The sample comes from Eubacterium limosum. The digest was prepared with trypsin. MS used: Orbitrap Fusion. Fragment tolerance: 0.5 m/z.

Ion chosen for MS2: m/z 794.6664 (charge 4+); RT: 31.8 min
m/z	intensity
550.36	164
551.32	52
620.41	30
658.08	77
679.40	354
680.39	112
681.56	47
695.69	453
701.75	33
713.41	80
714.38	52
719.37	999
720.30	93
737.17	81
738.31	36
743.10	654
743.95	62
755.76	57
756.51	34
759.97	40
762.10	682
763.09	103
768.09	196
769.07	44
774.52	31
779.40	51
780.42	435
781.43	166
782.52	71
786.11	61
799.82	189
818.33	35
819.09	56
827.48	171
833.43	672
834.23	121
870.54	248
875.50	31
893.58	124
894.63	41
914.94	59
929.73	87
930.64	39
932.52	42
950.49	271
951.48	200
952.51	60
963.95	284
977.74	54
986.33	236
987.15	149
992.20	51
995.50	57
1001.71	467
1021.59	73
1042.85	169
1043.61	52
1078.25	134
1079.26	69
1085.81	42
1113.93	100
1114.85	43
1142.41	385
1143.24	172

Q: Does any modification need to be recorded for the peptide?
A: Yes. Present: oxidation on M28.

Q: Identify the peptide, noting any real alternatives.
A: SLVIHPATTTHQQLSGDALLAAGITEDM(ox)IR
Probability: 0.99

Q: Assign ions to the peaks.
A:
550.36: y4 or b5
679.40: y5
680.39: y5+i
695.69: b20(3+) or y13(2+)
719.37: y20(3+) or b21(3+)
743.10: b22(3+)
762.10: b23(3+)
780.42: y6
833.43: b25(3+)
875.50: y7-H2O
893.58: y7
894.63: y7+i
929.73: b18(2+)
932.52: y8-H2O
950.49: y8
951.48: y8+i
986.33: b19(2+)
1042.85: b20(2+)
1078.25: y20(2+) or b21(2+)
1113.93: b22(2+)
1142.41: b23(2+)

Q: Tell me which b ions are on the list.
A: b18, b19, b20, b22, b23 and b25.

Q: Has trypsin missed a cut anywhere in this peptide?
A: Zero missed sites.